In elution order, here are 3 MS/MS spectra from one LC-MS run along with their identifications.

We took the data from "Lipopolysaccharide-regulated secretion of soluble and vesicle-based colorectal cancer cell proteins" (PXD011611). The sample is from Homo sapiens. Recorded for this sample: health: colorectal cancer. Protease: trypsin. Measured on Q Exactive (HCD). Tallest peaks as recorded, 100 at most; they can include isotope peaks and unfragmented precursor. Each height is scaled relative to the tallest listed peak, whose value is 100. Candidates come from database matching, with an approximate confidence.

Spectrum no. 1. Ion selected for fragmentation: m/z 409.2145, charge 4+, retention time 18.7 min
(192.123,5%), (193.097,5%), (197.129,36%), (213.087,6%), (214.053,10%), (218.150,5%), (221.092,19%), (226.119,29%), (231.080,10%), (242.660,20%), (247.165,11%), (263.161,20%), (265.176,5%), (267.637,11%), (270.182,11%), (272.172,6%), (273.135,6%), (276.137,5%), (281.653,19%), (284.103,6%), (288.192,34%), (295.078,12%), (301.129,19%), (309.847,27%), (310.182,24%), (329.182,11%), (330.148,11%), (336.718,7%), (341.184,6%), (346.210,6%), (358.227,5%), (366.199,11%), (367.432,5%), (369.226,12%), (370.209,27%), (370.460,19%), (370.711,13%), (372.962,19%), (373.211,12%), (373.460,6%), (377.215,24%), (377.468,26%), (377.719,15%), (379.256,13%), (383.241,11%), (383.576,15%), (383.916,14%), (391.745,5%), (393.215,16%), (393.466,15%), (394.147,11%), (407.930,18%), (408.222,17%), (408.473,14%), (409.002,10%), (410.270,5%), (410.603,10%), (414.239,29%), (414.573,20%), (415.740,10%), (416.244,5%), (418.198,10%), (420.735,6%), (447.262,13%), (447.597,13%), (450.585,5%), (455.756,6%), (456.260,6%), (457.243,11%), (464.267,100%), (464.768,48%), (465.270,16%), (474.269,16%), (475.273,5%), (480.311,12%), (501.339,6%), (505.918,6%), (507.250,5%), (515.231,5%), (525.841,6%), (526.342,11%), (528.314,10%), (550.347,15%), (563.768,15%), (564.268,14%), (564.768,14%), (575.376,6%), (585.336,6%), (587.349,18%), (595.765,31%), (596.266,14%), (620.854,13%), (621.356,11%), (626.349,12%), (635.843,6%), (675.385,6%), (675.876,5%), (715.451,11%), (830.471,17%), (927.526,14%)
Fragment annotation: 218.15 y2; 346.21 y3; 474.27 y4; 587.35 y5; 715.45 y6; 358.23 y6++; 830.47 y7; 415.74 y7++; 927.53 y8; 464.27 y8++; 309.85 y8+++; 528.31 y9++; 585.34 y10++; 620.85 y11++; 414.24 y11+++; 447.26 y12+++; 295.08 b2; 394.15 b3; 329.18 y3-NH3; 456.26 y4-H2O; 457.24 y4-NH3; 455.76 y8-NH3++; 231.08 b2-CH4SO; 330.15 b3-CH4SO; 515.23 b5-CH4SO; 393.22 parent-CH4SO++++; 341.18 internal KPD; 370.21 internal IQQ; 310.18 y8+++ 13C; 393.47 parent-CH4SO++++ 13C; 414.57 y11+++ 13C; 416.24 y7++ 13C; 447.60 y12+++ 13C; 464.77 y8++ 13C; 465.27 y8++ 13C2; 475.27 y4 13C; 621.36 y11++ 13C
Best hit: M[Oxidation]M[Oxidation]VANKPDKIQQAK
Conf.: 99%
Other candidates: none
Elemental formula: C68H120N20O22S2 | Precursor error: -2.4 ppm | Backbone bonds with an ion: 11 of 13

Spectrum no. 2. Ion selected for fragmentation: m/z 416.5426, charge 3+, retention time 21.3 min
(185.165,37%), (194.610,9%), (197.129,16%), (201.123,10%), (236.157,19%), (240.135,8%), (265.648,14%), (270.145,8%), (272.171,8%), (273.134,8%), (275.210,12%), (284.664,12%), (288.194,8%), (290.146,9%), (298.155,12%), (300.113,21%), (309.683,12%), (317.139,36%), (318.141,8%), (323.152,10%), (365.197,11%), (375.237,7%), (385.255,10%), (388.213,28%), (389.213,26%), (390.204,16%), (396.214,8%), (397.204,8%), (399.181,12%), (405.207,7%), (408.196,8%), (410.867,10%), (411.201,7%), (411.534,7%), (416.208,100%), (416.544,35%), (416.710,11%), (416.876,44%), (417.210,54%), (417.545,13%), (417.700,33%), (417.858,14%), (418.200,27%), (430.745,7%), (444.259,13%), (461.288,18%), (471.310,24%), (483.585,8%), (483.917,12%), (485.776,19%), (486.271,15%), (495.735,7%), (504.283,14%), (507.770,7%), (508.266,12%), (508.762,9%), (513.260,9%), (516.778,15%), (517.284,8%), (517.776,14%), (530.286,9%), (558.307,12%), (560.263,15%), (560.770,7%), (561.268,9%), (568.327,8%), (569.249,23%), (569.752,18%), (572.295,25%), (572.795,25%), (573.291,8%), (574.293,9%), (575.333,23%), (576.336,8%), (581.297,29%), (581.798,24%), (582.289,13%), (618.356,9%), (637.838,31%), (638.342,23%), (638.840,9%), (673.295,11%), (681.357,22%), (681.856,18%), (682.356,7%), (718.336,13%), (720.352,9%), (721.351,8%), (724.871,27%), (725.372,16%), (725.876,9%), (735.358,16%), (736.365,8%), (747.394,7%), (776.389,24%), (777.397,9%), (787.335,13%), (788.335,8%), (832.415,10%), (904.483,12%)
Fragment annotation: 275.21 y2; 461.29 y3; 575.33 y4; 735.36 y5; 832.42 y6; 317.14 b2; 513.26 b4; 673.30 b5; 787.34 b6; 444.26 y3-NH3; 558.31 y4-NH3; 718.34 y5-NH3; 408.20 y6-NH3++; 300.11 b2-NH3; 399.18 b3-NH3; 388.21 a3; 410.87 parent-NH3+++; 416.54 parent+++; 318.14 b2 13C; 411.20 parent-NH3+++ 13C; 411.53 parent-NH3+++ 13C2; 416.88 parent+++ 13C; 417.21 parent+++ 13C2; 417.55 parent+++ 13C3; 576.34 y4 13C; 736.37 y5 13C; 788.34 b6 13C
Best hit: C[Carbamidomethyl]RVPC[Carbamidomethyl]NWKK
Conf.: 99%
Other candidates: none
Elemental formula: C53H86N18O13S2 | Precursor error: -0.3 ppm | Backbone bonds with an ion: 6 of 8

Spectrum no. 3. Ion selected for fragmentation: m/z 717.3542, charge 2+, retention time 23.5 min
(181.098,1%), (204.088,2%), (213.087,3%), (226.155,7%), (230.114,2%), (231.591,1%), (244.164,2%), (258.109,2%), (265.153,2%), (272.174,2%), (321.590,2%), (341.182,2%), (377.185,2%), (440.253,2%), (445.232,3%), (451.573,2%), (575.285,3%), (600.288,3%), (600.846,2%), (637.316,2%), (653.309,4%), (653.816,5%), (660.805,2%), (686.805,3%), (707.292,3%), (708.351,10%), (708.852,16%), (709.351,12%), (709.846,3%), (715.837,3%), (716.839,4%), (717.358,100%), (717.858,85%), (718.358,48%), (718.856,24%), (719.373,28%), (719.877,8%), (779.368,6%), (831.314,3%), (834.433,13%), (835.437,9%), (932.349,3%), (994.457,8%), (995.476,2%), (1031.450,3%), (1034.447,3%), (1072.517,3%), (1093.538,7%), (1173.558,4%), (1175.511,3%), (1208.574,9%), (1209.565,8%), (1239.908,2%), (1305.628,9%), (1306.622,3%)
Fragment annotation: 834.43 y8; 994.46 y9; 1093.54 y10; 1208.57 y11; 1305.63 y12; 653.31 y12++; 226.16 b2; 341.18 b3; 440.25 b4; 600.29 b5; 445.23 y4-NH3; 719.37 y7-H2O; 708.35 parent-H2O++; 708.85 parent-NH3++; 717.36 parent++; 213.09 internal PD; 653.82 y12++ 13C; 709.35 parent-NH3++ 13C; 709.85 parent-NH3++ 13C2; 717.86 parent++ 13C; 718.36 parent++ 13C2; 718.86 parent++ 13C3; 835.44 y8 13C; 1306.62 y12 13C
Best hit: KPDVC[Carbamidomethyl]PSSTSSLR
Conf.: 90%
Other candidates: none
Elemental formula: C58H100N18O22S | Precursor error: -2.9 ppm | Backbone bonds with an ion: 5 of 12